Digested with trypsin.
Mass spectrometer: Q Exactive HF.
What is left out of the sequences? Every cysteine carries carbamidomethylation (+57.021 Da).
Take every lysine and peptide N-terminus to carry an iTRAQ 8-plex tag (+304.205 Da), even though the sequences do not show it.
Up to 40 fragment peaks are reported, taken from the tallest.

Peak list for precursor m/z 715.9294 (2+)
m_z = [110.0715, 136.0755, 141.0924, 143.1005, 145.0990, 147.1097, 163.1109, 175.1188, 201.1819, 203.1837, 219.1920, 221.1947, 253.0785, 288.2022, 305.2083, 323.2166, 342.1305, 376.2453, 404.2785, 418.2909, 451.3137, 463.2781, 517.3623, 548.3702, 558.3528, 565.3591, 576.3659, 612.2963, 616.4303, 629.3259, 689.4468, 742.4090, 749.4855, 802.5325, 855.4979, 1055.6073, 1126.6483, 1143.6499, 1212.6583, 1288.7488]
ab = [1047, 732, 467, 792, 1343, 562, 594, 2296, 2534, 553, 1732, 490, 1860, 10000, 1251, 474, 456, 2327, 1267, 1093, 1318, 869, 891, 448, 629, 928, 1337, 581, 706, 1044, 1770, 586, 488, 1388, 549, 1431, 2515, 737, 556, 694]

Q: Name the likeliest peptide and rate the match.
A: ASLILPEDIR, 99%

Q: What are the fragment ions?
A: 175.1188 is y1 | 288.2022 is y2 | 342.1305 is PED internal | 376.2453 is b1 | 463.2781 is b2 | 548.3702 is a3 | 558.3528 is b3-H2O | 576.3659 is b3 | 612.2963 is y5-NH3 | 629.3259 is y5 | 689.4468 is b4 | 742.4090 is y6 | 802.5325 is b5 | 855.4979 is y7 | 1055.6073 is y9 | 1143.6499 is b8

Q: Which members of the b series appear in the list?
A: b1, b2, b3, b4, b5 and b8.